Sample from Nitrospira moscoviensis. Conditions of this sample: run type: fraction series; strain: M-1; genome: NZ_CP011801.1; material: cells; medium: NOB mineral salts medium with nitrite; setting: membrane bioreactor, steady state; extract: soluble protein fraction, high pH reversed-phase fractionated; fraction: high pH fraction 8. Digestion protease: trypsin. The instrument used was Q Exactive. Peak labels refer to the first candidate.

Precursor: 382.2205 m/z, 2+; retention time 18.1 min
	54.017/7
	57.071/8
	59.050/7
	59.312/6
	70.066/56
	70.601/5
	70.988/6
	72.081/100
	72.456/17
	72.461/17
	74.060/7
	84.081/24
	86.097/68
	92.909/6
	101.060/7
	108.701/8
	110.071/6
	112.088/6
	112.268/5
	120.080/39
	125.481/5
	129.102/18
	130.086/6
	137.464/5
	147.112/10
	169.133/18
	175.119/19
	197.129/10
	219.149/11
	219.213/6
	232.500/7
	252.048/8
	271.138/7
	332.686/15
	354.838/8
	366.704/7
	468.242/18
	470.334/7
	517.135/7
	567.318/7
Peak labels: 147.112 y1, 468.242 y4, 567.318 y5, 332.686 y6(2+), 197.129 b2, 129.102 y1-H2O, 130.086 y1-NH3, 169.133 a2, 70.066 immonium P, 72.081 immonium V, 84.081 immonium K-NH3, 120.080 immonium F
Candidate sequences:
* VPVSSFK [high, 98%]
Mods: none
Calculated monoisotopic mass: 762.4276 Da
Mass error: -1.5 ppm
Cleavages seen: 4 of 6
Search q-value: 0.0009
Taxon: Nitrospira moscoviensis
Observed mass: 762.426 Da
Order not fixed by the main ion series: S4-F6